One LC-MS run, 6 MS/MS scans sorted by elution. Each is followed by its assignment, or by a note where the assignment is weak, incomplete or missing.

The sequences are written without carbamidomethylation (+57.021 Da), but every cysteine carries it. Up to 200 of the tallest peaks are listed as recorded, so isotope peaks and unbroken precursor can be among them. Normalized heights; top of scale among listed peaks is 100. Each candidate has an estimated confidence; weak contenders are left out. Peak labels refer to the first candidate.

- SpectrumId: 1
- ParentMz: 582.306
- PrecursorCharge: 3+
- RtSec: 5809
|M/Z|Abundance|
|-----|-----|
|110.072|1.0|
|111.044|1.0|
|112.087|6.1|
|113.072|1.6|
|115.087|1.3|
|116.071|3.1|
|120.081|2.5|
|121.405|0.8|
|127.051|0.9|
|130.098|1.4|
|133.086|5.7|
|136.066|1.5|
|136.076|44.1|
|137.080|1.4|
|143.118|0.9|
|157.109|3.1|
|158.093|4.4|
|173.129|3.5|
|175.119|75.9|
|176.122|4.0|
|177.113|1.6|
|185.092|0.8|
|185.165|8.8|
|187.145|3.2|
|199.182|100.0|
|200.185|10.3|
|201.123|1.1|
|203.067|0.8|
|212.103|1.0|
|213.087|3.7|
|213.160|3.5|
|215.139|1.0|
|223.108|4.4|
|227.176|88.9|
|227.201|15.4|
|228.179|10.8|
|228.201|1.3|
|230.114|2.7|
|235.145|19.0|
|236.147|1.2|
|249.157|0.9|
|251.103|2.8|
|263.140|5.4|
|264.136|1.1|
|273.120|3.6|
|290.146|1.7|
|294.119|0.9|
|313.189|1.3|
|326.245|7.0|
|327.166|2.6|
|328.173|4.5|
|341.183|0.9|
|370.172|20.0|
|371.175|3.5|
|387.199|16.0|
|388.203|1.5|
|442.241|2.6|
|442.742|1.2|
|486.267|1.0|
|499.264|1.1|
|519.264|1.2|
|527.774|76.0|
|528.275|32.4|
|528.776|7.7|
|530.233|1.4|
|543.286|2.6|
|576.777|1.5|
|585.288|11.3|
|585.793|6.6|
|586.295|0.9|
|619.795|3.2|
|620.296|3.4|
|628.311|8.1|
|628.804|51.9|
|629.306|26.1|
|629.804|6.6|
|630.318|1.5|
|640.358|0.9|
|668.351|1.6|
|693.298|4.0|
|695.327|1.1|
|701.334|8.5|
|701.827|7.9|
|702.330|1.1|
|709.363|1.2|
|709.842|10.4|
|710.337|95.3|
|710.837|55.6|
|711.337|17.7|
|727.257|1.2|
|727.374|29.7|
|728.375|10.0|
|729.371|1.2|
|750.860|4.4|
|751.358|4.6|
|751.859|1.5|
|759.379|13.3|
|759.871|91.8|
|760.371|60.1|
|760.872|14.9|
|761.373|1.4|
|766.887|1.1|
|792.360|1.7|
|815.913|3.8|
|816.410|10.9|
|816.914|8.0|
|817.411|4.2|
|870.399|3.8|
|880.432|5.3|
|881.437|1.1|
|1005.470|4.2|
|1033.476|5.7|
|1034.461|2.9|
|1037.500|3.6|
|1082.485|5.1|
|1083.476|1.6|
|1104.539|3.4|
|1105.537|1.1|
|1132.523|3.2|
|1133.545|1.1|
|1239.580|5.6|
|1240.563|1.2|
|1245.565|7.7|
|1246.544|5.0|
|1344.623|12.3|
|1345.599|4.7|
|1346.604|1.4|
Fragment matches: 175.119 (y1), 290.146 (y2), 387.199 (y3), 486.267 (y4), 543.286 (y5), 630.318 (y6), 727.374 (y7), 442.241 (y8^2), 499.264 (y9^2), 527.774 (y10^2), 585.288 (y11^2), 628.804 (y12^2), 710.337 (y13^2), 759.871 (y14^2), 816.410 (y15^2), 227.176 (b2), 326.245 (b3), 157.109 (y1-H2O), 158.093 (y1-NH3), 273.120 (y2-NH3), 370.172 (y3-NH3), 263.140 (y5-H2O^2), 709.363 (y7-H2O), 519.264 (y10-NH3^2), 576.777 (y11-NH3^2), 1239.580 (y12-NH3), 619.795 (y12-H2O^2), 620.296 (y12-NH3^2), 701.334 (y13-H2O^2), 701.827 (y13-NH3^2), 750.860 (y14-H2O^2), 751.358 (y14-NH3^2), 199.182 (a2), 185.092 (internal-PS), 185.165 (internal-LV-CO), 203.067 (internal-SD), 213.087 (internal-PD), 213.160 (internal-LV), 223.108 (internal-YS-CO), 251.103 (internal-YS), 328.173 (internal-GNR), 341.183 (internal-PSGV), 112.087 (immonium R-NH3), 136.076 (immonium Y), 137.080 (immonium Y 13C), 176.122 (y1 13C), 200.185 (a2 13C), 228.179 (b2 13C), 371.175 (y3-NH3 13C), 388.203 (y3 13C), 442.742 (y8^2 13C), 528.275 (y10^2 13C), 528.776 (y10^2 13C2), 585.793 (y11^2 13C), 586.295 (y11^2 13C2), 629.306 (y12^2 13C), 629.804 (y12^2 13C2), 702.330 (y13-NH3^2 13C), 710.837 (y13^2 13C), 711.337 (y13^2 13C2), 728.375 (y7 13C), 751.859 (y14-NH3^2 13C), 760.371 (y14^2 13C), 760.872 (y14^2 13C2), 761.373 (y14^2 13C3), 816.914 (y15^2 13C), 817.411 (y15^2 13C2)
Matches:
#1 LLVYSDGNRPSGVPDR (confidence 0.99)
Calculated mass: 1743.8904 Da; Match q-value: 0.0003; Precursor neutral mass: 1743.896 Da

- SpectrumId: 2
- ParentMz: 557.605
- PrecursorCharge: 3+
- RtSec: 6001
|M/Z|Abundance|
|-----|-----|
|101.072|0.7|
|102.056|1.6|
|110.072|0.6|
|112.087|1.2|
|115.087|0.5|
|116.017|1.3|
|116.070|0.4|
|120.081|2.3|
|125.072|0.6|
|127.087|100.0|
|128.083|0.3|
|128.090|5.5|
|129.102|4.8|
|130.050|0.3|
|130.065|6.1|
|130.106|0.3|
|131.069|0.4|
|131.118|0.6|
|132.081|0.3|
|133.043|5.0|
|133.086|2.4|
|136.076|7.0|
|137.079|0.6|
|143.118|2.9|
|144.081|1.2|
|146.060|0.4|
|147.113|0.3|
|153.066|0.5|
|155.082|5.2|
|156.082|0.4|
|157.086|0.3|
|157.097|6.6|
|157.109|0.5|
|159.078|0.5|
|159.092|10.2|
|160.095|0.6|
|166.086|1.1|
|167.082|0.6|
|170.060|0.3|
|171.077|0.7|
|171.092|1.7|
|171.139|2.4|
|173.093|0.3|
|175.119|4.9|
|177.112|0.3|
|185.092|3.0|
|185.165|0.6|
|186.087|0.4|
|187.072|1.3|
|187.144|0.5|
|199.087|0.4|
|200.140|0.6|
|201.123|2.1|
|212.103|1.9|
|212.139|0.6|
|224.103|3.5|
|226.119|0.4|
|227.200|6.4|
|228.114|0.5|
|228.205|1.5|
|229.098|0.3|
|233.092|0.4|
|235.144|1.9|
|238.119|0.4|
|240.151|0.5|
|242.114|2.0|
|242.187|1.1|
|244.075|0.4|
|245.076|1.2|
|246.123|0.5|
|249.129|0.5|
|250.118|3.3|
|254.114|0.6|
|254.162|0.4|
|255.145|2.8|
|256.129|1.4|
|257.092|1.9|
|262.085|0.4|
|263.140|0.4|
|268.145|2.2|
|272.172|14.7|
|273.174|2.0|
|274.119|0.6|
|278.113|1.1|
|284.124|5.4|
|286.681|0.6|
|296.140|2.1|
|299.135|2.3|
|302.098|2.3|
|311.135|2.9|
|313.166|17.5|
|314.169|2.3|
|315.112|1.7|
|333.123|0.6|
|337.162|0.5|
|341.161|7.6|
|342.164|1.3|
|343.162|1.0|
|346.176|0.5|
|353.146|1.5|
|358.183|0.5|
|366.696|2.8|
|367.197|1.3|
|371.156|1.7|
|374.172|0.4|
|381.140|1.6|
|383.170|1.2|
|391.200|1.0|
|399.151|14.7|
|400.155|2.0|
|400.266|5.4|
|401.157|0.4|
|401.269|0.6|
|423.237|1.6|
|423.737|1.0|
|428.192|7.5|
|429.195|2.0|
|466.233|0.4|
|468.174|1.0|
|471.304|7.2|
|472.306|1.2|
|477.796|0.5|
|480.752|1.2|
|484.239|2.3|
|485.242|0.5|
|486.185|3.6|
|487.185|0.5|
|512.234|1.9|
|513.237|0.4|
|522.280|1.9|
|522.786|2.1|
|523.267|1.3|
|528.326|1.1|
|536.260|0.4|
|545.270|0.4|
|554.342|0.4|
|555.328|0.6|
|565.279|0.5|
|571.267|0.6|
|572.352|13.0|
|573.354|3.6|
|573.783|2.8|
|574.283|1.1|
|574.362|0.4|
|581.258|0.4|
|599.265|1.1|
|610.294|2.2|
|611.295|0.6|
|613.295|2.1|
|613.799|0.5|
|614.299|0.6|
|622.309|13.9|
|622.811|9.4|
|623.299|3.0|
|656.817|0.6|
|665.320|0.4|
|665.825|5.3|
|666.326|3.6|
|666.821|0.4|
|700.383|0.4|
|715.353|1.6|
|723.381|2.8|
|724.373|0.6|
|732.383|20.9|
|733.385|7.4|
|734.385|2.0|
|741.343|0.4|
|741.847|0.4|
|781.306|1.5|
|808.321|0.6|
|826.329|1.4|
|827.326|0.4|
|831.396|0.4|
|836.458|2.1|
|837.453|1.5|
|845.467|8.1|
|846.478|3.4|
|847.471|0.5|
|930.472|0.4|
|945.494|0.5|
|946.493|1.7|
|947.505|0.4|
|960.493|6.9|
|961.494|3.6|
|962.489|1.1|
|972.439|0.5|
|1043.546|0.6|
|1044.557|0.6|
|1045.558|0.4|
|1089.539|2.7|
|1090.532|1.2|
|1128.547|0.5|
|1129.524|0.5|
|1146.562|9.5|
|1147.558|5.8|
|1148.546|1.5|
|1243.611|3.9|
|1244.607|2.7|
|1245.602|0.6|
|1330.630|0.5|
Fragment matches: 175.119 (y1), 272.172 (y2), 960.493 (y7), 480.752 (y7^2), 1089.539 (y8), 545.270 (y8^2), 1146.562 (y9), 573.783 (y9^2), 185.092 (b2), 157.109 (y1-H2O), 255.145 (y2-NH3), 536.260 (y8-H2O^2), 1128.547 (y9-H2O), 1129.524 (y9-NH3), 565.279 (y9-NH3^2), 167.082 (b2-H2O), 157.097 (a2), 102.056 (immonium E), 112.087 (immonium R-NH3), 133.043 (immonium C(cam)), 273.174 (y2 13C), 574.283 (y9^2 13C), 961.494 (y7 13C), 962.489 (y7 13C2), 1147.558 (y9 13C)
Matches:
#1 SPVPGSGESRRCEPR (confidence 0.55)
Precursor neutral mass: 1669.793 Da

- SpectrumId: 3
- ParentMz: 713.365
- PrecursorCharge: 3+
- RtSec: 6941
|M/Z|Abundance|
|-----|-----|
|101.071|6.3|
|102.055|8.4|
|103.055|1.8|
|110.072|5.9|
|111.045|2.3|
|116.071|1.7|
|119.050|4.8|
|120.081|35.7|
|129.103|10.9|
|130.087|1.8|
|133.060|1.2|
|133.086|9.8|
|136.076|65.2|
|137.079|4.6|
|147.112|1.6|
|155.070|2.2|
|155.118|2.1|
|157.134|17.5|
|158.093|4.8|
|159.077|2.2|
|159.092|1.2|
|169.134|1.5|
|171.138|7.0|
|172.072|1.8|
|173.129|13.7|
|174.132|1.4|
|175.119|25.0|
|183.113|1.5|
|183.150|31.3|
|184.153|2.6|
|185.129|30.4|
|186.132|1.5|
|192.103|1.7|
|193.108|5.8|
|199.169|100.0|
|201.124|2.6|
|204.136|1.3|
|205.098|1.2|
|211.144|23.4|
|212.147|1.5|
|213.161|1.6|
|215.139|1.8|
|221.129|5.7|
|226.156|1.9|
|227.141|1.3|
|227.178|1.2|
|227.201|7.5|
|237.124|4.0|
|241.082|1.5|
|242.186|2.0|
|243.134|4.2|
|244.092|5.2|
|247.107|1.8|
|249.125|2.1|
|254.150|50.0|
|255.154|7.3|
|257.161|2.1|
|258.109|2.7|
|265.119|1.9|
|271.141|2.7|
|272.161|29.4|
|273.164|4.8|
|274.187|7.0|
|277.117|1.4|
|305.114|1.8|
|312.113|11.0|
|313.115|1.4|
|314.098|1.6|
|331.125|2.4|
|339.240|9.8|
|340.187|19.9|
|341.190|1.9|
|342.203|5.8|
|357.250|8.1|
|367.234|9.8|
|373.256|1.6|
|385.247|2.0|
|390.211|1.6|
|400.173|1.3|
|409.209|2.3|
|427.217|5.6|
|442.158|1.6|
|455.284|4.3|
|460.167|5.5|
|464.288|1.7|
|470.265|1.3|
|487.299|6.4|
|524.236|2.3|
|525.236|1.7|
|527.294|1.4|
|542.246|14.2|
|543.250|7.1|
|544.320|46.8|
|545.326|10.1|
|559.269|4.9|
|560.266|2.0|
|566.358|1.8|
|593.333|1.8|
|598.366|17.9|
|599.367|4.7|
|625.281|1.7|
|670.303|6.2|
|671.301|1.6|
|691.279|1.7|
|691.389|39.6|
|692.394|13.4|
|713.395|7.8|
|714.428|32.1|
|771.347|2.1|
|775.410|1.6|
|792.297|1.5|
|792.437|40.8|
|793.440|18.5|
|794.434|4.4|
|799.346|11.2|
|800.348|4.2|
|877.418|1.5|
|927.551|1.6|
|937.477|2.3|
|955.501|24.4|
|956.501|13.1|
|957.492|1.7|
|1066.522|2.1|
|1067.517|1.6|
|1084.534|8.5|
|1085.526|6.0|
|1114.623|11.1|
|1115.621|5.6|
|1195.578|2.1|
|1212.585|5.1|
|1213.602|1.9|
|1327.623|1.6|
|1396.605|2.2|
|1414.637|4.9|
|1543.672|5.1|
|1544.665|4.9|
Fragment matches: 175.119 (y1), 274.187 (y2), 373.256 (y3), 487.299 (y4), 544.320 (y5), 691.389 (y6), 792.437 (y7), 955.501 (y8), 1084.534 (y9), 1327.623 (y11), 877.418 (y15^2), 185.129 (b2), 272.161 (b3), 385.247 (b4), 158.093 (y1-NH3), 257.161 (y2-NH3), 527.294 (y5-NH3), 775.410 (y7-NH3), 1066.522 (y9-H2O), 1195.578 (y10-NH3), 254.150 (b3-H2O), 367.234 (b4-H2O), 464.288 (b5-H2O), 157.134 (a2), 357.250 (a4), 159.077 (internal-AS), 172.072 (internal-GN), 173.129 (internal-SI-CO), 183.113 (internal-SI-H2O), 183.150 (internal-IP-CO), 201.124 (internal-SI), 205.098 (internal-FG), 211.144 (internal-IP), 215.139 (internal-LE-CO), 221.129 (internal-TF-CO), 237.124 (internal-YT-CO), 243.134 (internal-LE), 244.092 (internal-DQ), 247.107 (internal-YT-H2O), 249.125 (internal-TF), 258.109 (internal-QE), 265.119 (internal-YT), 271.141 (internal-GNV), 313.115 (internal-SDQ-H2O), 331.125 (internal-SDQ), 340.187 (internal-PLE), 427.217 (internal-PLES), 460.167 (internal-ESDQ), 542.246 (internal-PLESD), 670.303 (internal-PLESDQ), 101.071 (immonium Q), 102.055 (immonium E), 120.081 (immonium F), 136.076 (immonium Y), 137.079 (immonium Y 13C), 174.132 (internal-SI-CO 13C), 184.153 (internal-IP-CO 13C), 186.132 (b2 13C), 212.147 (internal-IP 13C), 255.154 (b3-H2O 13C), 273.164 (b3 13C), 341.190 (internal-PLE 13C), 543.250 (internal-PLESD 13C), 545.326 (y5 13C), 671.301 (internal-PLESDQ 13C), 692.394 (y6 13C), 793.440 (y7 13C), 956.501 (y8 13C), 1067.517 (y9-H2O 13C)
Matches:
#1 LASIPLESDQEYTFGNVVR (confidence 0.99)
Calculated mass: 2137.0691 Da; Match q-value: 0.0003; Protein: Complement factor H (CFH, A0A8C0S2A6); Position in protein: 157-175; Taxon: Canis lupus; Precursor neutral mass: 2137.073 Da

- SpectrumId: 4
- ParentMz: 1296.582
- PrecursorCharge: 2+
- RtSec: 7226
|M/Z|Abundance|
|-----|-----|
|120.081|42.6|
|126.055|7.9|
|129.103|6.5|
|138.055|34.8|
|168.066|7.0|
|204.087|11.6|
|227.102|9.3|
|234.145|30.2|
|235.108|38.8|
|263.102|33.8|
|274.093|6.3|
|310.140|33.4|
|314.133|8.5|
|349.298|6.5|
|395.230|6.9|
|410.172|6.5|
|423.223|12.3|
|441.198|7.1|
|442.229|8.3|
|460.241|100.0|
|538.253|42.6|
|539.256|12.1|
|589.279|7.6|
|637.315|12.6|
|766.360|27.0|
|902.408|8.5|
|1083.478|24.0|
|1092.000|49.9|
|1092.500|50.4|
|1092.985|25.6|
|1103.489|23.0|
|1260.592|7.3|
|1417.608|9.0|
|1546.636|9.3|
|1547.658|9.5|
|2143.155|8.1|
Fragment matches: 234.145 (y2), 460.241 (y4), 589.279 (y5), 902.408 (y8), 1103.489 (y10), 1417.608 (y12), 1092.000 (y19^2), 263.102 (b2), 410.172 (b3), 129.103 (y1-H2O), 442.229 (y4-H2O), 1083.478 (y19-NH3^2), 235.108 (a2), 227.102 (internal-EP), 310.140 (internal-PPD), 314.133 (internal-PES), 423.223 (internal-PPDI), 441.198 (internal-PDID), 538.253 (internal-PPDID), 637.315 (internal-PPDIDV), 120.081 (immonium F), 539.256 (internal-PPDID 13C), 1092.500 (y19^2 13C)
Matches:
#1 DFFPPDIDVEWQSNGQQEPESK (confidence 0.90)
Calculated mass: 2591.1452 Da; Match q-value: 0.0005; Precursor neutral mass: 2591.149 Da

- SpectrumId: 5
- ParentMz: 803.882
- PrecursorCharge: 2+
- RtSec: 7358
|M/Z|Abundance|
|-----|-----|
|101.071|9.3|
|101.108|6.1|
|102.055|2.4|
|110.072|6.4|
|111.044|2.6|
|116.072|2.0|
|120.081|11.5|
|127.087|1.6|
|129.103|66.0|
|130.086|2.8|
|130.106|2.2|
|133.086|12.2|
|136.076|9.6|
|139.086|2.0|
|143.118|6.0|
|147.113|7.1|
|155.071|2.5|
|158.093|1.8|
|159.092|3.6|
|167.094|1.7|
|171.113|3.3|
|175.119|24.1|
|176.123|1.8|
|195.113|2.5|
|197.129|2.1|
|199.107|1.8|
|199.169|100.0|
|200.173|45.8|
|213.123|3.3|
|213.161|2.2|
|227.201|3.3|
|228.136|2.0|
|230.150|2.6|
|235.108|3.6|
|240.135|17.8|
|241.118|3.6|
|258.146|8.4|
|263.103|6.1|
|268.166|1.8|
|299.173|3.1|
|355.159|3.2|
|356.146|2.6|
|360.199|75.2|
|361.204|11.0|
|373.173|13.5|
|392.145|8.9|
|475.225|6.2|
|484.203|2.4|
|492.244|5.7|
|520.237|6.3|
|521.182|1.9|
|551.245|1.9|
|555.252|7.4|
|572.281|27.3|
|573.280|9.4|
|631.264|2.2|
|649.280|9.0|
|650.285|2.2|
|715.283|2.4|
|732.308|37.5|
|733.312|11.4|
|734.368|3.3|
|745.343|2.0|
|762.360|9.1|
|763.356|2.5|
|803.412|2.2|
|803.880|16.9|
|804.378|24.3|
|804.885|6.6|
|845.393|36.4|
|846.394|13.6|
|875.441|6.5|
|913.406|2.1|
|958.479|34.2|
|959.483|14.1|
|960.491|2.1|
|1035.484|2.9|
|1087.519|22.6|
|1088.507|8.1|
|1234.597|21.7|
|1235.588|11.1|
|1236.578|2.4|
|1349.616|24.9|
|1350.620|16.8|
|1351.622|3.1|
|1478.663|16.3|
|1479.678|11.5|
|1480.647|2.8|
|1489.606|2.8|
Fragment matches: 175.119 (y1), 360.199 (y3), 475.225 (y4), 572.281 (y5), 732.308 (y6), 845.393 (y7), 958.479 (y8), 1087.519 (y9), 1234.597 (y10), 1349.616 (y11), 1478.663 (y12), 258.146 (b2), 373.173 (b3), 520.237 (b4), 649.280 (b5), 762.360 (b6), 875.441 (b7), 1035.484 (b8), 158.093 (y1-NH3), 555.252 (y5-NH3), 715.283 (y6-NH3), 240.135 (b2-H2O), 241.118 (b2-NH3), 355.159 (b3-H2O), 356.146 (b3-NH3), 631.264 (b5-H2O), 745.343 (b6-NH3), 101.108 (a1), 230.150 (a2), 492.244 (a4), 734.368 (a6), 803.880 (precursor^2), 235.108 (internal-DF-CO), 263.103 (internal-DF), 392.145 (internal-EDF), 101.071 (immonium Q), 102.055 (immonium E), 120.081 (immonium F), 176.123 (y1 13C), 361.204 (y3 13C), 573.280 (y5 13C), 650.285 (b5 13C), 733.312 (y6 13C), 804.378 (precursor^2 13C), 804.885 (precursor^2 13C2), 846.394 (y7 13C), 959.483 (y8 13C), 960.491 (y8 13C2), 1350.620 (y11 13C), 1351.622 (y11 13C2), 1479.678 (y12 13C)
Matches:
#1 KEDFELLCPDGQR (confidence 0.99)
Calculated mass: 1605.7457 Da; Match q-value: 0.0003; Protein: Serotransferrin (INHCA, A0A8C0TKF4); Position in protein: 633-645; Taxon: Canis lupus; Precursor neutral mass: 1605.749 Da

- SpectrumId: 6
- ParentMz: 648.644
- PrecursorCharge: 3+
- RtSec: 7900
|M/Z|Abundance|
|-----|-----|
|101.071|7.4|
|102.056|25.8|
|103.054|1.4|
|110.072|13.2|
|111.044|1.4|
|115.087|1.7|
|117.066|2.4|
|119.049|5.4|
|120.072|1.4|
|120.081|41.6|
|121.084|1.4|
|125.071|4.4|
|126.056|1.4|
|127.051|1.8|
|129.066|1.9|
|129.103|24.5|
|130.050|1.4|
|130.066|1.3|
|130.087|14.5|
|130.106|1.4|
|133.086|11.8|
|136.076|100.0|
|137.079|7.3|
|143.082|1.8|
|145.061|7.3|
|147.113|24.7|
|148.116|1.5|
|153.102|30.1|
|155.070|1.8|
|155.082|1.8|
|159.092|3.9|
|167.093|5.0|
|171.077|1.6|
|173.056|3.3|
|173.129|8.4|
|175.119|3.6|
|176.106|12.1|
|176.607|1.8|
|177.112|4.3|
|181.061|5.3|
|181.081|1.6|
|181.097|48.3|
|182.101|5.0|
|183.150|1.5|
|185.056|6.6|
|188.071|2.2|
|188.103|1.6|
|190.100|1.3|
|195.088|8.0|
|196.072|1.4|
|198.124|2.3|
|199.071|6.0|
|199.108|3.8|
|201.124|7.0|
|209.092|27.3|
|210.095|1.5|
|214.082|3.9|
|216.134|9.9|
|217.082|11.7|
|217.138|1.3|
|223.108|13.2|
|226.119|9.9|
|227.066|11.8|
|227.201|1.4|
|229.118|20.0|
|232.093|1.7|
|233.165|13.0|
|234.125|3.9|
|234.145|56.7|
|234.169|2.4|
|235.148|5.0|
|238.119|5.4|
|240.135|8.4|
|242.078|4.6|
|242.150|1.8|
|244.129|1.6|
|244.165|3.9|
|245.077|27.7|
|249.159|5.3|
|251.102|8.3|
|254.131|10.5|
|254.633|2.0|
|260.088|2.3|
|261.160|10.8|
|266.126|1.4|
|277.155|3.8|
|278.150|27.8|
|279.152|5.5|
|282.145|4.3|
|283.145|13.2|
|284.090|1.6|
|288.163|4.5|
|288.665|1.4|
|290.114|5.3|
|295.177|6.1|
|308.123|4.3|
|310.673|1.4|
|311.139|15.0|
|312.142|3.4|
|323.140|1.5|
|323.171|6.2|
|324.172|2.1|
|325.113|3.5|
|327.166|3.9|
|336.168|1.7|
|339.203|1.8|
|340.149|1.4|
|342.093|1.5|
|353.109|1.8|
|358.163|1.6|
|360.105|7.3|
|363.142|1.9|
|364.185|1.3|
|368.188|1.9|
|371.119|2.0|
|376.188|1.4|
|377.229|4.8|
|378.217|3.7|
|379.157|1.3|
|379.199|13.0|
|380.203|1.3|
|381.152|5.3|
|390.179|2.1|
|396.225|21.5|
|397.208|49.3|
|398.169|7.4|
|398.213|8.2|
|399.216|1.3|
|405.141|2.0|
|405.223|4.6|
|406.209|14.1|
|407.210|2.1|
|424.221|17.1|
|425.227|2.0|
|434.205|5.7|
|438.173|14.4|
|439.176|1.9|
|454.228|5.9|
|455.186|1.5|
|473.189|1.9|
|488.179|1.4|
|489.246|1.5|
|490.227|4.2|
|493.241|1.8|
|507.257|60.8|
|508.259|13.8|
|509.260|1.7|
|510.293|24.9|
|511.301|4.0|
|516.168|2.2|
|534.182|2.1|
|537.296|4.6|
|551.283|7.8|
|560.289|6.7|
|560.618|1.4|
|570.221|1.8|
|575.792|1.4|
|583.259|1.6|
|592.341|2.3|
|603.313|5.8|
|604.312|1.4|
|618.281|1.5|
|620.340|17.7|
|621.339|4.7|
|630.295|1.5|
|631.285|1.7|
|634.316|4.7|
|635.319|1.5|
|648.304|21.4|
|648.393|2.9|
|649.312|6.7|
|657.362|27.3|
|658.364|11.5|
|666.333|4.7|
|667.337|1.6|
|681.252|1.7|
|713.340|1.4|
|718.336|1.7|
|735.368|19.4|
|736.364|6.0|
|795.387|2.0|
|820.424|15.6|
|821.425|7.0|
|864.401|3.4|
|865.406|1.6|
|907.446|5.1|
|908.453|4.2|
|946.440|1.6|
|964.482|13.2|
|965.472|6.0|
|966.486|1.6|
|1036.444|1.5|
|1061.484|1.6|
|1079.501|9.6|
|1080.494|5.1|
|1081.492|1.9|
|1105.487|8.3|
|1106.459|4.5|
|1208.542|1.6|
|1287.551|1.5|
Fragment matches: none made
Matches: no peptide assigned
Precursor neutral mass: 1942.910 Da

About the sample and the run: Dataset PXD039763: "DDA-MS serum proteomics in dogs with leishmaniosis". The specimen is from Canis lupus familiaris. Pooled serum digested with trypsin, optionally ProteoMiner-enriched or SCX-fractionated (100, 200, 400 mM NH4HCO3); iRT peptides added; nanoLC 120 min gradient, Q Exactive Plus DDA Top10. The proteins had been digested by trypsin.